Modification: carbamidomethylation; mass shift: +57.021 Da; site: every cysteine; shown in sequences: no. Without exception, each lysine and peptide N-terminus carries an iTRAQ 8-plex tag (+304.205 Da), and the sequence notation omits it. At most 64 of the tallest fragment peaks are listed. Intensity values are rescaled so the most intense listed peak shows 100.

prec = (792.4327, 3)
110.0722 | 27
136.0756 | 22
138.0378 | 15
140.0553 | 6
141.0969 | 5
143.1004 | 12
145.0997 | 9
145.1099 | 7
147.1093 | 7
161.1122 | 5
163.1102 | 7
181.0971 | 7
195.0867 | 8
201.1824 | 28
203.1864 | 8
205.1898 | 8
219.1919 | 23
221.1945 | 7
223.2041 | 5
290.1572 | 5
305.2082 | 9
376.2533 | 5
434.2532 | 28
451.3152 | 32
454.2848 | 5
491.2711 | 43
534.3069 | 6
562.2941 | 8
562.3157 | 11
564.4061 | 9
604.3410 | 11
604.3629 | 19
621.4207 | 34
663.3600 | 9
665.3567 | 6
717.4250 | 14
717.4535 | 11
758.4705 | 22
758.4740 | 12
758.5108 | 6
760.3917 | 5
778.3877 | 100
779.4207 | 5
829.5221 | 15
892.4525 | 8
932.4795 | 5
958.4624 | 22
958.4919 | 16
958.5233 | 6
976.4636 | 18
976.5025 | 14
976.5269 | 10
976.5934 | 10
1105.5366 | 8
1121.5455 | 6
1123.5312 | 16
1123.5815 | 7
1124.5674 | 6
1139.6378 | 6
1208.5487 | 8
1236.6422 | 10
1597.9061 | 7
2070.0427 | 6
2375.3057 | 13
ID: EGATDPTFLYFAHGLK (99%)
Modified residues: only the fixed ones
Chemical formula: C97[13C]14H167N25[15N]2O30
Theoretical neutral mass: 2374.2783 Da
Precursor mass error: -0.8 ppm
Backbone bonds with an ion: 13 of 15
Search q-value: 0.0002
Precursor neutral mass: 2374.276 Da
Identified fragments: [(110.0722, "H immonium"), (136.0756, "Y immonium"), (195.0867, "internal HG"), (434.2532, "b(1)"), (451.3152, "y(1)"), (491.2711, "b(2)"), (562.3157, "b(3)"), (564.4061, "y(2)"), (621.4207, "y(3)"), (663.3600, "b(4)"), (758.4740, "y(4)"), (760.3917, "b(5)-H2O"), (778.3877, "b(5)"), (829.5221, "y(5)"), (958.4919, "b(7)-H2O"), (976.5025, "b(7)"), (976.5934, "y(6)"), (1105.5366, "b(8)-H2O"), (1139.6378, "y(7)"), (1236.6422, "b(9)"), (1597.9061, "y(11)")]

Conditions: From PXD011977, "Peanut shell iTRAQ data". Origin (species): Arachis hypogaea. Experimental condition: run type: fraction series; material: shell; extract: high-pH reversed-phase peptide fraction; itraq channels: mixed treatment conditions. Protein digestion was performed with trypsin. Acquired on TripleTOF 5600.